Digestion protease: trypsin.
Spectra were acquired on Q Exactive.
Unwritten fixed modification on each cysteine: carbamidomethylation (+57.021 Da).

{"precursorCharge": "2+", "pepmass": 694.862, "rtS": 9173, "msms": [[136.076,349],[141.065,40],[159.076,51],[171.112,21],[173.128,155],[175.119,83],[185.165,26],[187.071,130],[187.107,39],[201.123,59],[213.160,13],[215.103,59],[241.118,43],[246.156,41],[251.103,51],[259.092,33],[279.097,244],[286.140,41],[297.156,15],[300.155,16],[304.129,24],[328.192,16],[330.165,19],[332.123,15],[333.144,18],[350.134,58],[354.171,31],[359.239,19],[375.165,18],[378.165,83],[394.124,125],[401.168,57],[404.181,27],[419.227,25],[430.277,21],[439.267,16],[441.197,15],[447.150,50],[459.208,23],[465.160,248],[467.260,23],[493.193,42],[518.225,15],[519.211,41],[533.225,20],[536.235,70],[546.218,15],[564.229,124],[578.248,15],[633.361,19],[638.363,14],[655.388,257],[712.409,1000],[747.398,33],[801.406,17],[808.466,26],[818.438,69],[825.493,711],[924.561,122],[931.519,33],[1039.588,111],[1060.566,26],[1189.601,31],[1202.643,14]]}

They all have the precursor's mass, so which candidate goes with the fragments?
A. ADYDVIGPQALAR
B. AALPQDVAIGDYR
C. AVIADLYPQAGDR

Answer: A
b and y ions with a match: 14 for A, 1 for B and 2 for C.

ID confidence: 0.99
Explained peaks: [(136.08, "imm Y"), (159.08, "a2"), (171.11, "internal IG"), (175.12, "y1"), (185.17, "internal VI-CO"), (187.07, "b2"), (187.11, "internal DV-CO"), (213.16, "internal VI"), (215.10, "internal DV"), (246.16, "y2"), (251.10, "internal DY-CO"), (279.10, "internal DY"), (297.16, "internal PQA"), (332.12, "b3-H2O"), (350.13, "b3"), (359.24, "y3"), (378.17, "internal YDV"), (394.12, "internal DYD"), (430.28, "y4"), (447.15, "b4-H2O"), (465.16, "b4"), (493.19, "internal DYDV"), (536.24, "a5"), (546.22, "b5-H2O"), (564.23, "b5"), (638.36, "y6-NH3"), (655.39, "y6"), (712.41, "y7"), (808.47, "y8-NH3"), (825.49, "y8"), (924.56, "y9"), (1039.59, "y10"), (1202.64, "y11")]
Likely interfering peptide: SIEELANTLNSAK (2+, m/z 695.36): b2 201.12, b3 330.17, y4 419.23, b4 459.21, y7 747.40, y8 818.44, y9 931.52, y10 1060.57, y11 1189.60